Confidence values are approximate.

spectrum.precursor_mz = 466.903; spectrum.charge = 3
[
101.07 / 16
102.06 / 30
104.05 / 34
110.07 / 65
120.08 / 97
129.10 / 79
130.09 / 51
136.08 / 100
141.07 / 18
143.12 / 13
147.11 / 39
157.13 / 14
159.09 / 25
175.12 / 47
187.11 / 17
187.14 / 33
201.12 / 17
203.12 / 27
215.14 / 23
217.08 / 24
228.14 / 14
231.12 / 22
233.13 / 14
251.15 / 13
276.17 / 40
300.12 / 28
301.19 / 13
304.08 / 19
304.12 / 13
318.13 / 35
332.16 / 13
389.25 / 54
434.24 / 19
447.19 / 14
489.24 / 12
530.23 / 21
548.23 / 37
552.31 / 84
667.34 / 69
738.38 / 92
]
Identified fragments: 175.12 y1 | 276.17 y2 | 389.25 y3 | 552.31 y4 | 667.34 y5 | 738.38 y6 | 231.12 b2 | 332.16 b3 | 447.19 b4 | 530.23 b5-H2O | 203.12 a2 | 187.14 int(TI-CO) | 201.12 int(VT) | 215.14 int(TI) | 217.08 int(TD) | 300.12 int(TDT-H2O) | 318.13 int(TDT) | 104.05 immonium M | 136.08 immonium Y
Best hit: MVTDTIADYLTR
P(correct): 99%
Chemical formula: C60H99N15O21S
Calculated monoisotopic mass: 1397.6861 Da
Intensity explained: 56%
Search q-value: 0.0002

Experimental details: The specimen is from Maribacter sp. MAR_2009_72. The sample: strain: MAR_2009_72 (DSM 29384); material: cells; medium: HaHa_100V with 0.3 g/L casamino acids; treatment: galactose; dose: 2 g/L; time: harvest at OD600 0.25. The protease here was trypsin. Spectra were recorded on Q Exactive HF using HCD fragmentation.